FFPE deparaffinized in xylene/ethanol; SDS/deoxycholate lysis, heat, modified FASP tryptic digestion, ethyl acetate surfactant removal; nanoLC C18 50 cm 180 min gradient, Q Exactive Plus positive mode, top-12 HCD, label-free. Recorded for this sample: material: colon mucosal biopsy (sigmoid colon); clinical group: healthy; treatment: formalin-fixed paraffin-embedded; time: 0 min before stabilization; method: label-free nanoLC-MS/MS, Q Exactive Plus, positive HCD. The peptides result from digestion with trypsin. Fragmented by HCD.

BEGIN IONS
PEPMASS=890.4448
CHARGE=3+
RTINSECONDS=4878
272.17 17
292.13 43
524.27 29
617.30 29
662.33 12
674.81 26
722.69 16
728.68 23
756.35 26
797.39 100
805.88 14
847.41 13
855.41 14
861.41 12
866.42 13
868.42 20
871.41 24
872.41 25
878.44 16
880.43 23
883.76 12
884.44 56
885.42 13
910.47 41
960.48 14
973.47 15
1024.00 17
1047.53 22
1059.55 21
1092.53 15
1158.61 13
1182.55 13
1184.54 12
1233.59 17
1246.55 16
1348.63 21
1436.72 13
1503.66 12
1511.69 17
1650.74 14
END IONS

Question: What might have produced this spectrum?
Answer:
* LGISN[+0.9840]HTHVVVYDGEHLGSFYAPR [secure]

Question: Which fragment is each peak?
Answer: 272.17 = y_2, 797.39 = y_7, 910.47 = y_8, 1047.53 = y_9, 524.27 = y_9++, 1233.59 = y_11, 617.30 = y_11++, 1348.63 = y_12, 674.81 = y_12++, 1511.69 = y_13, 756.35 = y_13++, 805.88 = y_14++, 855.41 = y_15++, 973.47 = y_17++, 1024.00 = y_18++, 1092.53 = y_19++, 861.41 = b_8, 960.48 = b_9, 1059.55 = b_10, 1158.61 = b_11, 1436.72 = b_13, 880.43 = b_16++, 1184.54 = y_21-H2O++, 871.41 = b_16-H2O++, 884.44 = prec-H2O+++, 292.13 = internal GSF

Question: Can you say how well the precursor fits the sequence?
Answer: The deviation from the calculated m/z of 890.4417 is +3.4 ppm.

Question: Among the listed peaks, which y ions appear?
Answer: y2, y7, y8, y9, y11, y12, y13, y14, y15, y17, y18 and y19.